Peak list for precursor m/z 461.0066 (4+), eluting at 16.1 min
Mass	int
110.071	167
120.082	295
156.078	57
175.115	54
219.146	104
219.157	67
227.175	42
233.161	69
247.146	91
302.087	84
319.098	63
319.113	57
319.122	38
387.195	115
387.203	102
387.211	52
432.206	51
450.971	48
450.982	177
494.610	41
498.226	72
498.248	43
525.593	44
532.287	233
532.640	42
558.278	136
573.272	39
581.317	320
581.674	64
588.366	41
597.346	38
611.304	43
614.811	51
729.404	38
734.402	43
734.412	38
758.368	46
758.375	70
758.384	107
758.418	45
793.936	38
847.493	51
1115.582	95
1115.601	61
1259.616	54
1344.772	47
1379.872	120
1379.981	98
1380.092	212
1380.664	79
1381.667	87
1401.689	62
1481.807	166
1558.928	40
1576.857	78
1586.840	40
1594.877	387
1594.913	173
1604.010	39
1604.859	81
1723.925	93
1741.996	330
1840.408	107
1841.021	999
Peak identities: 156.078: y1+ +H, 734.412: y5+, 847.493: y6+ +L, 614.811: y9++ +EDH, 1481.807: y11+ +PR, 494.610: y11+++, 1594.877: y12+ +L, 532.287: y12+++, 1741.996: y13+ +F, 581.317: y13+++, 247.146: b2+ +VF, 1576.857: y12-H2O+, 1723.925: y13-H2O+, 219.146: a2+, 1841.021: parent+, 110.071: Imm-H, 120.082: Imm-F
Possible sequences:
1) VFLPREDHLFRKFH (99%)
Precursor error: +4.1 ppm
Share of listed intensity explained: 51%
Bonds covered: 7 of 13
Protein match: HLA class II histocompatibility antigen, DR alpha chain (HLA-DRA, P01903)
Species: Homo sapiens
Neutral mass: 1839.997 Da

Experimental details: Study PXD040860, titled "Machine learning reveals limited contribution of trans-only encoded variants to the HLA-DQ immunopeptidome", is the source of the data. The sample was taken from Homo sapiens. The sample: run type: fraction series; strain: IHW09063; material: HLA-homozygous B lymphoblastoid cells; medium: RPMI with 15% fetal bovine serum and sodium pyruvate; extract: HLA-DQ-bound peptides (SPVL3 antibody affinity eluate); fraction: RP-HPLC fraction 21. Take into account that no protease digestion was applied to these peptides. Note that the instrument was TripleTOF 5600.